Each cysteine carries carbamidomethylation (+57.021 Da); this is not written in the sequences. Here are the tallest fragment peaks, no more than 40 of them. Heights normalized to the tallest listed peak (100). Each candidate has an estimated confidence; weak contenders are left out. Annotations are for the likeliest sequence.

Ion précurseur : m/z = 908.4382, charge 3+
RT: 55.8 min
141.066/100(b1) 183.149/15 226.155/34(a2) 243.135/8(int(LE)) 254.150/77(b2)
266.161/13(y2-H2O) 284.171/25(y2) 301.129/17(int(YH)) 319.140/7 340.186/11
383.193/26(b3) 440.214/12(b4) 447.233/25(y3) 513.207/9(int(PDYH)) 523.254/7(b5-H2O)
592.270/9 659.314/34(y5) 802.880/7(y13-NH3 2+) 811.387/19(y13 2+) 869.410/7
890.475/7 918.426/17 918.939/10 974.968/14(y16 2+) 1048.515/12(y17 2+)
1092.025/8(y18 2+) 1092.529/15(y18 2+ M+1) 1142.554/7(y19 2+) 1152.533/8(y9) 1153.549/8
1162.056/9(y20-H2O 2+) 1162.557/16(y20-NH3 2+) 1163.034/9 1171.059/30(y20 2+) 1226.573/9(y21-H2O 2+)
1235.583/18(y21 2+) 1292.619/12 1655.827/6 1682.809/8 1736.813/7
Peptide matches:
#1 (+43.01)-PLEGTSFIVDQANRPHCVPDYHK 0.99
Formula: C119H179N35O37S | Intensity explained: 81% | Protein: Zyxin (ZYX, Q15942) | Protein positions: 476-498 | Species: Homo sapiens | Precursor neutral mass: 2722.293 Da | Stretches of unproven order: I8-D10, Q11-R14, P15-V18, P19-D20, H22-K23

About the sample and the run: Sample: Homo sapiens. Conditions of this sample: clinical group: histologically normal; time: adult; material: CD4+ T cells; extract: basic reversed-phase peptide fractionation; method: basic reversed-phase fractionation, LTQ Orbitrap Elite; fraction: 22. Peptides were produced with trypsin as the protease. Fragmentation by HCD.